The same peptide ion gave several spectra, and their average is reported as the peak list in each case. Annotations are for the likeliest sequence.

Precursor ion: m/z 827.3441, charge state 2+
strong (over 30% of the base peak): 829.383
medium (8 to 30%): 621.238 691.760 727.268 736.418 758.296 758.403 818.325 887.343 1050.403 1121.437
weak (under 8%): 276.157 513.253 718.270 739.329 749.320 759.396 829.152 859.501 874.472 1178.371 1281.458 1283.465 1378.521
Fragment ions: 276.157 y2 +TR | 621.238 y5 +DDD | 758.296 y6 +H | 887.343 y7 +E | 1050.403 y8 +Y | 1121.437 y9 +A | 1281.458 y10 +C[+57.0215] | 691.760 y11^2+ +T | 727.268 y12^2+ +A | 1378.521 b12 | 718.270 y12-18^2+ | 749.320 b7-18 | 818.325 precursor-18^2+
Likeliest peptide: SLATC[+57.0215]AYEHDDDTR, probability 99%
PTMs: carbamidomethylation on C5
Chemical formula: C66H100N20O28S

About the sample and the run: Source species: Zea mays. Fragmented by CID.